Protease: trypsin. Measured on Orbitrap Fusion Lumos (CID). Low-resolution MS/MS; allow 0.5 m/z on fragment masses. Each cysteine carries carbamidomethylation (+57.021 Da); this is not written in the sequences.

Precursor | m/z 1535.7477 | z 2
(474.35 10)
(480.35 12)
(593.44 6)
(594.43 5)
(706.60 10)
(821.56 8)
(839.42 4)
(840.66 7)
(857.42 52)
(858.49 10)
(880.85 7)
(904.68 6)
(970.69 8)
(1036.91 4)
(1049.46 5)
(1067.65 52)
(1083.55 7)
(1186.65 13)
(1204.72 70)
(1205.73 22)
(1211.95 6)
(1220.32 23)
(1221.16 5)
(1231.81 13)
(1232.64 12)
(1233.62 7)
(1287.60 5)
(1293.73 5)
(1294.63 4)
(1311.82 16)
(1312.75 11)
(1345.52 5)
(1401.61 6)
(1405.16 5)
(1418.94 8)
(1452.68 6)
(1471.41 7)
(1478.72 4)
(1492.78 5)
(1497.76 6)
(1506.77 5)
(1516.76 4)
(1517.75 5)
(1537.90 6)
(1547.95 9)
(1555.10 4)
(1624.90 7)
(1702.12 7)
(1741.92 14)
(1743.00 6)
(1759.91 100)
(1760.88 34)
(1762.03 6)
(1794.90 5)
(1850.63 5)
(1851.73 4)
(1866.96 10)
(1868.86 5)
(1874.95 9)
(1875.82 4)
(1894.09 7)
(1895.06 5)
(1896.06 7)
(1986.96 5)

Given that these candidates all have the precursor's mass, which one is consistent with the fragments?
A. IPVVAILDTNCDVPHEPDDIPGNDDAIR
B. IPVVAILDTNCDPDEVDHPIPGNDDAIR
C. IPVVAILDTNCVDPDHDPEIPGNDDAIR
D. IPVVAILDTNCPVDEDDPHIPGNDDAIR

B, sequence IPVVAILDTNCDPDEVDHPIPGNDDAIR.

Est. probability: 99%
Fragment matches:
* 474.35 = y4
* 480.35 = b5
* 593.44 = b6
* 706.60 = b7
* 821.56 = b8
* 839.42 = y8-H2O
* 857.42 = y8
* 858.49 = y8 13C
* 904.68 = b9-H2O
* 970.69 = y9
* 1067.65 = y10
* 1186.65 = y11-H2O
* 1204.72 = y11
* 1205.73 = y11 13C
* 1293.73 = b12-H2O
* 1311.82 = b12
* 1312.75 = b12 13C
* 1418.94 = y13
* 1506.77 = b14-NH3
* 1547.95 = y14
* 1624.90 = a15
* 1741.92 = y16-H2O
* 1743.00 = y16-H2O 13C
* 1759.91 = y16
* 1760.88 = y16 13C
* 1866.96 = b17
* 1874.95 = y17
* 1875.82 = y17 13C
* 1986.96 = b18-NH3